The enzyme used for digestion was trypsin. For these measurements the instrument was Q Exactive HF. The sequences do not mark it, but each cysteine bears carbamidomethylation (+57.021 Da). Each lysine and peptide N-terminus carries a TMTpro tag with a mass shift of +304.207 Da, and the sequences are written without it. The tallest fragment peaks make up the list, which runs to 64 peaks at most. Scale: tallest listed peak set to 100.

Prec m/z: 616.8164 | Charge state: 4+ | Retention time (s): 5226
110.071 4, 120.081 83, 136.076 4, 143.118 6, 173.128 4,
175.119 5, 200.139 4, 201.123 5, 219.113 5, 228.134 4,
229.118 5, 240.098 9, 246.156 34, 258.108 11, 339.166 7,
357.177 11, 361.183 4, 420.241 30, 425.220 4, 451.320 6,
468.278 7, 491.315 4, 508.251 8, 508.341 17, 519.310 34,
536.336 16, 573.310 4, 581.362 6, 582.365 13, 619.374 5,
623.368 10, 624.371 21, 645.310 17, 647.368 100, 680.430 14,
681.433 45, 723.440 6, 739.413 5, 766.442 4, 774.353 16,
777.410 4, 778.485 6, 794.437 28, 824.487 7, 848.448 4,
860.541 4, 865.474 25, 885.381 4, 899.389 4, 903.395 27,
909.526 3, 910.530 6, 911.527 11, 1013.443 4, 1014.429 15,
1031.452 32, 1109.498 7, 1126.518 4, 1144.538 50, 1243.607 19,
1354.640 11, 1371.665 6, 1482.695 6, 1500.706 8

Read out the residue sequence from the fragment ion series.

A precursor at m/z 616.8164 with charge 4+ means a neutral mass of 2463.236 Da.

Here is the y series, read from the C-terminus and starting from water plus a proton (19.018):
y1 175.119: +156.101 = R
y2 246.156: +71.037 = A
y3 361.183: +115.027 = D
y4 508.251: +147.068 = F
y5 645.310: +137.059 = H
y6 774.353: +129.043 = E
y7 903.395: +129.042 = E
y8 1031.452: +128.057 = Q
y9 1144.538: +113.086 = L/I
y10 1243.607: +99.069 = V
y11 1371.665: +128.058 = Q
y12 1500.706: +129.041 = E
Last y -> MH+ (whole peptide): 963.54 = a stretch of undetermined residues

For the b series, read from the N-terminus and start from a proton (1.007):
b1 420.241: +419.234 = D with the terminal +304.21
b2 519.310: +99.069 = V
b3 647.368: +128.058 = Q
b4 794.437: +147.069 = F
b5 865.474: +71.037 = A

The complement of y 1500.706 lies 99.07 from b 865.474: V

For the matched peptide, DVQFAVEQVLQEEHFDAR, the calculated mass is 2463.235 Da. Telling L from I takes more than these masses.

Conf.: confident
Annotated peaks: 647.368 b3, 120.081 imm F, 1144.538 y9, 246.156 y2, 519.310 b2, 1031.452 y8, 420.241 b1, 794.437 b4, 903.395 y7, 865.474 b5, 1243.607 y10, 645.310 y5, 774.353 y6, 1014.429 y8-NH3, 357.177 internal VEQ, 258.108 internal EQ, 1354.640 y11-NH3, 240.098 internal EQ-H2O, 1500.706 y12, 508.251 y4, 339.166 internal VEQ-H2O, 1371.665 y11, 1482.695 y12-H2O, 175.119 y1, 619.374 a3, 229.118 internal VE, 201.123 internal VE-CO, 219.113 internal FA, 200.139 internal VQ-CO, 110.071 imm H, 361.183 y3, 1126.518 y9-H2O, 885.381 y7-H2O, 848.448 b5-NH3, 228.134 internal VQ, 766.442 a4, 491.315 a2, 777.410 b4-NH3, 1013.443 y8-H2O